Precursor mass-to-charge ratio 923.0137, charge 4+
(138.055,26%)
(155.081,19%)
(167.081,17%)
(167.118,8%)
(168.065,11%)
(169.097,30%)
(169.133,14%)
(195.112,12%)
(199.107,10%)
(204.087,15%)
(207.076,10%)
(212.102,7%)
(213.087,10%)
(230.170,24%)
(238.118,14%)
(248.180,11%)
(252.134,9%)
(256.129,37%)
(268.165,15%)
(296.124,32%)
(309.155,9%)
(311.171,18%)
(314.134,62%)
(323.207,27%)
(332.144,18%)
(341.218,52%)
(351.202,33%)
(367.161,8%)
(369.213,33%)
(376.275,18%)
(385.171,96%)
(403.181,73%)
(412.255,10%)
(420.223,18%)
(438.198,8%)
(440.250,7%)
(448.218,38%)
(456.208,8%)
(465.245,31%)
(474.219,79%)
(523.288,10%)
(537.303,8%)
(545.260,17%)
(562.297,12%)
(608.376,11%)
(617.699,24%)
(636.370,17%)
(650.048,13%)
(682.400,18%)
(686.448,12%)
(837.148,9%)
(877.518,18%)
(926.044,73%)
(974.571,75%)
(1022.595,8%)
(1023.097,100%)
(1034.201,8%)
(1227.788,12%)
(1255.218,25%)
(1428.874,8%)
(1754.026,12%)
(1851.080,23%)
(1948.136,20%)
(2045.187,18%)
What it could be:
- [Acetyl]-STTAAAPTGIPAVPGPVNPPPPEVSNPSK[TMT6plex]PGRK[TMT6plex]: 90%
Chemical formula: C159[13C]8H272N42[15N]2O49
Calculated monoisotopic mass: 3688.0354 Da
Matched intensity: 77%
Bond coverage: 13 of 32
Precursor neutral mass: 3688.026 Da
Fragment assignments:
int(PG): 155.081
int(PP-CO): 167.118
int(AP): 169.097
int(PP): 195.112
int(PT): 199.107
int(NP): 212.102
b2-H2O: 213.087
whole tag: 230.170
int(PTG-H2O): 238.118
int(PGP): 252.134
int(PTG): 256.129
int(GIP): 268.165
int(NPP): 309.155
int(PVN): 311.171
b3-H2O: 314.134
b3: 332.144
int(VPGP): 351.202
int(PTGI): 369.213
y1: 376.275
b4-H2O: 385.171
b4: 403.181
b5-H2O: 456.208
int(PGPVN): 465.245
b5: 474.219
int(PTGIPA): 537.303
b6: 545.260
int(PGPVNP): 562.297
y13^3: 617.699
y14^3: 650.048
y15^3: 682.400
y4: 686.448
y20^3: 837.148
y12^2: 877.518
y13^2: 926.044
y14^2: 974.571
y15^2: 1023.097
y7: 1227.788
y20^2: 1255.218
y9: 1428.874
y12: 1754.026
y13: 1851.080
y14: 1948.136
y15: 2045.187

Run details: Organism: Mus musculus. The sample: material: primary lung fibroblasts; tmt channels: control, hypoosmotic, hyperosmotic, low temperature, high temperature (duplicates) mixed in one run. The peptides result from digestion with trypsin. Instrument: Q Exactive, HCD.